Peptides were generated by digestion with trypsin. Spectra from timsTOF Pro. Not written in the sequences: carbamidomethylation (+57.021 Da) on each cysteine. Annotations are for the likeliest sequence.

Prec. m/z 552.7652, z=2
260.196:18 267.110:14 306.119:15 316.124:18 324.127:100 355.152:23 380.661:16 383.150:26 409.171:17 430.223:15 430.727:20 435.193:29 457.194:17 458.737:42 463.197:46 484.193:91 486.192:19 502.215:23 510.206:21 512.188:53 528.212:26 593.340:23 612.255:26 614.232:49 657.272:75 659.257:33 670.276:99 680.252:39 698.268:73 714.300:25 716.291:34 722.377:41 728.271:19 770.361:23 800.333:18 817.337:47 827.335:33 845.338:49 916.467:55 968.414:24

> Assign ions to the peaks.
y2	260.196
internal GHE-H2O	306.119
internal GHE	324.127
a4	355.152
b4	383.150
y6^2+	430.223
y7^2+	458.737
internal EWF	463.197
a5	484.193
internal GHEW	510.206
b5	512.188
y4	593.340
a6	670.276
b6-H2O	680.252
b6	698.268
y5	722.377
a7	817.337
b7-H2O	827.335
b7	845.338
y7	916.467

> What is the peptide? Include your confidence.
GMGHEWFIK
P(correct): 0.99

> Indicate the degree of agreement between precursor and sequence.
Error -5.8 ppm vs. calculated m/z 552.7684.

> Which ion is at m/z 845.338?
Identity of m/z 845.338: b7 - the first 7 residues (GMGHEWF), charge 1+.

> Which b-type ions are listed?
b4, b5, b6 and b7.